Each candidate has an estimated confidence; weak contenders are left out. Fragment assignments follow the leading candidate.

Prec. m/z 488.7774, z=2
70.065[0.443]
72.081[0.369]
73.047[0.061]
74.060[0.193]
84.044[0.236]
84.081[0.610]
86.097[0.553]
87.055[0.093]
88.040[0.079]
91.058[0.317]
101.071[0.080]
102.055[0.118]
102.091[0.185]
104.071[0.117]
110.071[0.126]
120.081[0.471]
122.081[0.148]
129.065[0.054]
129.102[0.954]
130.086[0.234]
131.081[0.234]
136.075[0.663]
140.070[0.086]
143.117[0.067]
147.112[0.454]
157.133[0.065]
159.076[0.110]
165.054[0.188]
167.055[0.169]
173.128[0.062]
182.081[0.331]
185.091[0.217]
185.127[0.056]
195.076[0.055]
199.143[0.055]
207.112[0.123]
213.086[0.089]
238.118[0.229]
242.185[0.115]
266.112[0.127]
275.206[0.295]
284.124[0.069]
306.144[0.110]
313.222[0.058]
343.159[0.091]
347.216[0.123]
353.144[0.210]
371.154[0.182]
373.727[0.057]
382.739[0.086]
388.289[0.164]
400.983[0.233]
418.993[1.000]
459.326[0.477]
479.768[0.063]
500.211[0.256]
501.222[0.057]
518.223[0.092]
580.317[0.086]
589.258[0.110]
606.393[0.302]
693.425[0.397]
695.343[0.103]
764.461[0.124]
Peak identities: 147.112 (y1 +K) | 275.206 (y2 +K) | 388.289 (y3 +L) | 459.326 (y4 +A) | 606.393 (y5 +F) | 693.425 (y6 +S) | 347.216 (y6^2) | 764.461 (y7 +A) | 382.739 (y7^2) | 213.086 (b2 +[-17.0265]-QT) | 284.124 (b3 +A) | 371.154 (b4 +S) | 518.223 (b5 +F) | 589.258 (b6 +A) | 129.102 (y1-H2O) | 130.086 (y1-NH3) | 373.727 (y7-H2O^2) | 195.076 (b2-H2O) | 266.112 (b3-H2O) | 353.144 (b4-H2O) | 500.211 (b5-H2O) | 84.044 (a1) | 185.091 (a2) | 343.159 (a4) | 479.768 (precursor-H2O^2) | 306.144 (int. ASF) | 313.222 (int. ALK) | 74.060 (imm. T) | 84.081 (imm. K-NH3) | 86.097 (imm. L/I) | 101.071 (imm. Q) | 120.081 (imm. F) | 501.222 (b5-H2O iso1)
Candidate peptides:
1. [-17.0265]-QTASFALKK [0.99]
Precursor error: +1.3 ppm
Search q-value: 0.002
Protein match: GTP-binding protein 1 (GTPBP1, O00178)
Protein's organism: Homo sapiens
Measured neutral mass: 975.540 Da

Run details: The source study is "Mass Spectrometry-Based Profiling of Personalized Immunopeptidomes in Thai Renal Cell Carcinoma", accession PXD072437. Derived from Homo sapiens. Immunopeptidomes of renal cell carcinoma tumours from 13 patients were profiled to find tumour-specific HLA class I ligands and neoantigens. Patient exome sequencing gave personalised protein databases. Peptides were identified by database search and de novo sequencing, and each tumour's peptides were fractionated and run as a fraction series. Sample details: material: kidney tumour tissue; clinical group: renal cell carcinoma; extract: HLA class I immunopeptides (W6/32 immunoprecipitation); fraction: 11. Digestion: none; peptides measured without protease treatment. Acquired on Q Exactive HF.